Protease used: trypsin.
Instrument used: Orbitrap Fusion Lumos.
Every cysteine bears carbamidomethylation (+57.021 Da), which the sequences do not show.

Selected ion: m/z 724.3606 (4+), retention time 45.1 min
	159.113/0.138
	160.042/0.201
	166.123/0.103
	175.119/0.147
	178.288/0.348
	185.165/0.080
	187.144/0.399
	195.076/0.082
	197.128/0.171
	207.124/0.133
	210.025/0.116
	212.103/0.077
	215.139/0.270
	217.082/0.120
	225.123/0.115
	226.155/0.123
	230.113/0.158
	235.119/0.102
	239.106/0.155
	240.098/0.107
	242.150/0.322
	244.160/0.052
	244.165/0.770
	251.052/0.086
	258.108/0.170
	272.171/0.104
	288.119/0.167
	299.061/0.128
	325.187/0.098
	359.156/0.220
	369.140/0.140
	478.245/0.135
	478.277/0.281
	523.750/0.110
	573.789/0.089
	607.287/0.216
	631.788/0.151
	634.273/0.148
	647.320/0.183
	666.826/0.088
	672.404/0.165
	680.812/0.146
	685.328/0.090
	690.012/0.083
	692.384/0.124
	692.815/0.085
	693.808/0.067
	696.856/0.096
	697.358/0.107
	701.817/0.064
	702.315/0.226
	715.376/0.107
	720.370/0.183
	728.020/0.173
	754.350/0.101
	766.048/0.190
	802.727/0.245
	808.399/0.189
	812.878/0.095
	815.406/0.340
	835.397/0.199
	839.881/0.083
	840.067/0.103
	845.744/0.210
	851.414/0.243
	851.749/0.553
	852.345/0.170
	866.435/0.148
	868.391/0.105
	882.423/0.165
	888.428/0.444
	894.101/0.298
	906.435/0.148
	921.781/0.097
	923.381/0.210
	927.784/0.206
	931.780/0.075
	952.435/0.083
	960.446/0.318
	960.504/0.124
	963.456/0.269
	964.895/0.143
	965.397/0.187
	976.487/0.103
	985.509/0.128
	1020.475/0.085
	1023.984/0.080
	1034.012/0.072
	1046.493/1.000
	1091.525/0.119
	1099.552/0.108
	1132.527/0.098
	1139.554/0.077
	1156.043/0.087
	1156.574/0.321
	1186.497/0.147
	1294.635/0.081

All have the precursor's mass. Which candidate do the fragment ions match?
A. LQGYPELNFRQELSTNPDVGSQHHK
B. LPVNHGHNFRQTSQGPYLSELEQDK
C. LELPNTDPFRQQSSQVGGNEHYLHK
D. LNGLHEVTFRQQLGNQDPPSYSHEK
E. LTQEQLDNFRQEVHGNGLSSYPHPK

Choice E (LTQEQLDNFRQEVHGNGLSSYPHPK). b and y ions that find a matching peak: 2 for A, 1 for B, 2 for C, 1 for D and 16 for E.

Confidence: 99%
Fragment matches:
244.165 → y2
478.277 → y4
815.406 → y7
985.509 → y9
1099.552 → y10
1156.574 → y11
647.320 → y12(2+)
696.856 → y13(2+)
1034.012 → y18(2+)
1091.525 → y19(2+)
728.020 → y19(3+)
808.399 → y21(3+)
851.414 → y22(3+)
894.101 → y23(3+)
927.784 → y24(3+)
215.139 → b2
226.155 → y2-H2O
1139.554 → y11-NH3
197.128 → b2-H2O
325.187 → b3-H2O
187.144 → a2
359.156 → TQE internal
697.358 → y13(2+) 13C
851.749 → y22(3+) 13C